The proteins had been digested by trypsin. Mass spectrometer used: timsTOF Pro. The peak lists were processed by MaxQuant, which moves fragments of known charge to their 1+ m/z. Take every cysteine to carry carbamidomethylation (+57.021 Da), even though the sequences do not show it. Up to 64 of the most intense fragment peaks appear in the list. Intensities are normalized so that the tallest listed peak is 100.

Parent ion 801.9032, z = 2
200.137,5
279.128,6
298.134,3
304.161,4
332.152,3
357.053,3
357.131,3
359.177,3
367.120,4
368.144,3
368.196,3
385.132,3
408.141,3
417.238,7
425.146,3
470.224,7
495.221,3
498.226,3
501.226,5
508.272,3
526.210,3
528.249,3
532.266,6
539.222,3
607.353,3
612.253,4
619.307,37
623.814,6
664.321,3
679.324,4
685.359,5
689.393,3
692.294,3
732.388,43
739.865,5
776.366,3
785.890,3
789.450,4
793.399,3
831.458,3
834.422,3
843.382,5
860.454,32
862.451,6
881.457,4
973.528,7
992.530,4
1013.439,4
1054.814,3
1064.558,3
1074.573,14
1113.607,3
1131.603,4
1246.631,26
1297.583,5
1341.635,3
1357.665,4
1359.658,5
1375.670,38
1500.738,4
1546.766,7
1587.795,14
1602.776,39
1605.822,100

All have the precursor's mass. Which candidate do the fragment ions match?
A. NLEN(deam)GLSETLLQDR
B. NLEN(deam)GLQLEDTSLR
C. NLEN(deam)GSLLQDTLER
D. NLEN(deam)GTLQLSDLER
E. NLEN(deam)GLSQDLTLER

Best fit: D

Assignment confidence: confident
Ions assigned:
a2 200.137
y2 304.161
y3 417.238
y4 532.266
b6-H2O 612.253
y5 619.307
y11^2 623.814
y12-H2O^2 679.324
y6 732.388
prec-NH3^2 793.399
y7 860.454
y8 973.528
y9 1074.573
y10-H2O 1113.607
y10 1131.603
y11 1246.631
y12-H2O 1357.665
y12 1375.670